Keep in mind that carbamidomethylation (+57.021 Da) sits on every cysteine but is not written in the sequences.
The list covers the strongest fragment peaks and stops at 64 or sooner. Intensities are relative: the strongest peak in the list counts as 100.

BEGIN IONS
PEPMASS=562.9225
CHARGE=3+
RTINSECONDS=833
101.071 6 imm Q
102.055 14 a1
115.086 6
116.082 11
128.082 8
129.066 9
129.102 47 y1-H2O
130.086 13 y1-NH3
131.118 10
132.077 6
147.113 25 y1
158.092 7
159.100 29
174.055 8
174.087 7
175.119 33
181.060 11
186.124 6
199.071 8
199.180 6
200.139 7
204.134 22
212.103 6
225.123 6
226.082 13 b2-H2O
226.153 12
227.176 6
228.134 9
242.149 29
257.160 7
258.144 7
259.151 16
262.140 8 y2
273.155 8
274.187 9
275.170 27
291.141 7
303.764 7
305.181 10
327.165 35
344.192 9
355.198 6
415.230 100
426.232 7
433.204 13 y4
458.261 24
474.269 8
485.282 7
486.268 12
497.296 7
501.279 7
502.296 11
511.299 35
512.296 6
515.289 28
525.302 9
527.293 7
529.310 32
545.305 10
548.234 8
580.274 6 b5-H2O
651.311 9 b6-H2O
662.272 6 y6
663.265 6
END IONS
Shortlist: {"ENPKEAVEQDNGNDK": "90%"}
Mods: none
Calculated monoisotopic mass: 1685.7493 Da
Error: -2.1 ppm
Share of listed intensity explained: 18%
Cleavages seen: 4 of 14
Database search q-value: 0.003
Protein match: Heat shock protein 23 (Hsp23, P02516)
Position in protein: 172-186
Taxon: Drosophila melanogaster
Order taken from the database: E1-Q9, D10-N11, G12-N13

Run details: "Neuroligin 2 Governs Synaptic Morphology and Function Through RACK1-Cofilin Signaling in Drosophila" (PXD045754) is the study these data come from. The analysed material came from Drosophila melanogaster. The sample: extract: affinity pull-down. Digest: trypsin. Acquired on Q Exactive with HCD.